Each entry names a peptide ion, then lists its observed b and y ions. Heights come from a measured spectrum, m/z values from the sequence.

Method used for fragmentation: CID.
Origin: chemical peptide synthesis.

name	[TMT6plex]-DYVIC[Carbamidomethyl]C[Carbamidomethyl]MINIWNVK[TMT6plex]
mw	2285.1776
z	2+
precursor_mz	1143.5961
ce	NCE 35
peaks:
	345.1971 ... 0.19 = b(1)
	376.2757 ... 0.33 = y(1)
	475.3441 ... 0.23 = y(2)
	508.2605 ... 0.53 = b(2)
	589.3871 ... 0.39 = y(3)
	607.3289 ... 0.89 = b(3)
	720.4130 ... 0.73 = b(4)
	775.4664 ... 1.00 = y(4)
	840.4353 ... 0.01 = y(11)++
	880.4436 ... 0.32 = b(5)
	888.5505 ... 0.32 = y(5)
	889.9695 ... 0.10 = y(12)++
	971.5012 ... 0.01 = y(13)++
	1002.5934 ... 0.90 = y(6)
	1040.4742 ... 0.33 = b(6)
	1115.6775 ... 0.36 = y(7)
	1171.5148 ... 0.52 = b(7)
	1246.7179 ... 0.28 = y(8)
	1284.5988 ... 0.68 = b(8)
	1398.6417 ... 0.63 = b(9)
	1406.7485 ... 0.33 = y(9)
	1511.7258 ... 0.77 = b(10)
	1566.7792 ... 0.78 = y(10)
	1679.8633 ... 0.43 = y(11)
	1697.8051 ... 0.15 = b(11)
	1778.9318 ... 0.14 = y(12)
	1811.8480 ... 0.13 = b(12)
	1910.9165 ... 0.23 = b(13)
	1941.9950 ... 0.12 = y(13)
//

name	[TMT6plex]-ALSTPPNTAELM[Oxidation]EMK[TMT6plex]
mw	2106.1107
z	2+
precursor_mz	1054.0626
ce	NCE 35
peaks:
	301.2073 ... 0.05 = b(1)
	376.2757 ... 0.63 = y(1)
	414.2914 ... 0.21 = b(2)
	501.3234 ... 0.26 = b(3)
	602.3711 ... 0.68 = b(4)
	699.4238 ... 0.05 = b(5)
	753.3807 ... 0.32 = y(11)++
	783.3942 ... 0.05 = y(4)
	803.9045 ... 0.05 = y(12)++
	896.4783 ... 0.16 = y(5)
	910.5195 ... 0.05 = b(7)
	1011.5672 ... 0.16 = b(8)
	1025.5209 ... 0.21 = y(6)
	1082.6044 ... 0.05 = b(9)
	1096.5580 ... 0.05 = y(7)
	1211.6470 ... 0.11 = b(10)
	1324.7310 ... 0.05 = b(11)
	1408.7013 ... 0.11 = y(10)
	1505.7542 ... 1.00 = y(11)
	1606.8018 ... 0.11 = y(12)
	1693.8339 ... 0.11 = y(13)
	1731.8495 ... 0.11 = b(14)
//

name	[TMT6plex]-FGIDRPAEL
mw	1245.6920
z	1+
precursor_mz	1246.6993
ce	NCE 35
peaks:
	377.2386 ... 0.02 = b(1)
	429.2344 ... 0.01 = y(4)
	434.2601 ... 0.06 = b(2)
	547.3442 ... 0.09 = b(3)
	585.3355 ... 1.00 = y(5)
	662.3711 ... 0.63 = b(4)
	700.3624 ... 0.04 = y(6)
	813.4465 ... 0.02 = y(7)
	818.4722 ... 0.41 = b(5)
	870.4680 ... 0.07 = y(8)
	915.5250 ... 0.01 = b(6)
	986.5621 ... 0.12 = b(7)
	1115.6046 ... 0.89 = b(8)
//

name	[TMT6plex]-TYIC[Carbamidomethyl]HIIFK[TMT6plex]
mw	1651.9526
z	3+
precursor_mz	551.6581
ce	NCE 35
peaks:
	375.2598 ... 0.02 = y(4)++
	376.2757 ... 0.20 = y(1)
	443.7892 ... 0.05 = y(5)++
	452.7310 ... 0.89 = b(5)++
	494.2812 ... 0.03 = b(2)
	509.2731 ... 0.57 = b(6)++
	523.3442 ... 0.69 = y(2)
	565.8151 ... 0.28 = b(7)++
	580.3466 ... 0.01 = y(7)++
	607.3653 ... 0.06 = b(3)
	636.4282 ... 1.00 = y(3)
	639.3493 ... 0.08 = b(8)++
	749.5123 ... 0.23 = y(4)
	767.3959 ... 0.33 = b(4)
	886.5712 ... 0.02 = y(5)
	904.4548 ... 0.12 = b(5)
//